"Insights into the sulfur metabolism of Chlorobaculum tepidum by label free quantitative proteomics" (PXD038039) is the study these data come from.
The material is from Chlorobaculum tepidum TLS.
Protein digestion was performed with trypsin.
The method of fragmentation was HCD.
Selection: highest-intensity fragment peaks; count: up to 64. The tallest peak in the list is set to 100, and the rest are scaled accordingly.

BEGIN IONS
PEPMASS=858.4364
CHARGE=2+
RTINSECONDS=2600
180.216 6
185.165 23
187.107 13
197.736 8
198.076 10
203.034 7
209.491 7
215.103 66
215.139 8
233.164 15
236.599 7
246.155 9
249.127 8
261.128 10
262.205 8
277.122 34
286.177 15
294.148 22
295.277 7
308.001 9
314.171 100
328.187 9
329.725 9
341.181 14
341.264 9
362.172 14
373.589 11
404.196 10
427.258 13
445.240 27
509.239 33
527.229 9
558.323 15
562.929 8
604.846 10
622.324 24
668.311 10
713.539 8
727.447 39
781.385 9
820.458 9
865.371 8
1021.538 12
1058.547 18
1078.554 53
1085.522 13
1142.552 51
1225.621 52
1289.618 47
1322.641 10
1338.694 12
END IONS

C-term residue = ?
K (lysine).

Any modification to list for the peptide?
Yes. On the peptide: oxidation on M15.

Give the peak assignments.
y2 294.15, y4 509.24, y5 622.32, y10 1085.52, y11 1142.55, y12 1289.62, b2 215.10, b3 314.17, b4 427.26, y2-17 277.12, y3-18 404.20, y4-64 445.24, y5-64 558.32, y7-64 820.46, y10-64 1021.54, y11-64 1078.55, y12-64 1225.62, a2 187.11, a3 286.18, DVI internal 328.19

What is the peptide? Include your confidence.
VDVIFGGSGYVLSQM(ox)K
Reliability: 99%

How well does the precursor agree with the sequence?
The calculated value is m/z 858.4373, and the resulting error is -1.0 ppm.